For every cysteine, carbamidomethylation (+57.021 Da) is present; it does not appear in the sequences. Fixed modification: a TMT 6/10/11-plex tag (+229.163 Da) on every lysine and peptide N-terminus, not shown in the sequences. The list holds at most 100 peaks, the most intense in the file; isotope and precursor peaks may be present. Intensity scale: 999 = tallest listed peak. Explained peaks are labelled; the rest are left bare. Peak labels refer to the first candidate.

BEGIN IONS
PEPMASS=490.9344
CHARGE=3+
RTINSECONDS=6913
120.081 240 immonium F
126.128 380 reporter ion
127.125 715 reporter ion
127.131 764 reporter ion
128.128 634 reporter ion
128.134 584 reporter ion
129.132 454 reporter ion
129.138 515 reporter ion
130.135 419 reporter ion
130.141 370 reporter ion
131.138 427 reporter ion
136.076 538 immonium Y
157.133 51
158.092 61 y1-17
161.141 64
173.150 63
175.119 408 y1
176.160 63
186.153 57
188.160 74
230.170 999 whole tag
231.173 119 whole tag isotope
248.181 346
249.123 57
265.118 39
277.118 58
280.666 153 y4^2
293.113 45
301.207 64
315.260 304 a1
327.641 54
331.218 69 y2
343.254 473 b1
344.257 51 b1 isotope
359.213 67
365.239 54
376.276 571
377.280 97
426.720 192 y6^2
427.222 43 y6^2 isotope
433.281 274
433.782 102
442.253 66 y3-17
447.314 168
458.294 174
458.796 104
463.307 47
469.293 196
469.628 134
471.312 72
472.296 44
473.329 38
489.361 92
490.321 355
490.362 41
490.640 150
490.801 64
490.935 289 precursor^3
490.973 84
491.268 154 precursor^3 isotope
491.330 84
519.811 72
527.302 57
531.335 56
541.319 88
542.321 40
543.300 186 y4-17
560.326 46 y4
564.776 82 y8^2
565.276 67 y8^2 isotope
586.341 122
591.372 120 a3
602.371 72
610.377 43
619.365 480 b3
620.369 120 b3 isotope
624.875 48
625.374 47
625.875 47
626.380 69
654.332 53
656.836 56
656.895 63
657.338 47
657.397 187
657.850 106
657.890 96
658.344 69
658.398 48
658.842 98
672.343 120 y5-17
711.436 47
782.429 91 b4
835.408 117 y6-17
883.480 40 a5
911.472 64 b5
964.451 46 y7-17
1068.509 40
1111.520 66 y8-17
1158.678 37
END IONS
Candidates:
* IFEYETQRR 0.99
Molecular formula: C63[13C]4H104N17[15N]O19; Monoisotopic mass: 1469.7830 Da; Precursor error: -1.1 ppm; Share of listed intensity explained: 66%; Bond coverage: 6 of 8

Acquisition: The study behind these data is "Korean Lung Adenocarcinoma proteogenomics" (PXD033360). The sample was obtained from Homo sapiens. Conditions of this sample: material: lung tissue; clinical group: never-smoker lung adenocarcinoma without EGFR or ALK alteration; extract: tryptic peptides, high-pH reversed-phase fraction, global proteome; fraction: 21. Digestion of the proteins employed trypsin. Which instrument and fragmentation? Q Exactive and HCD.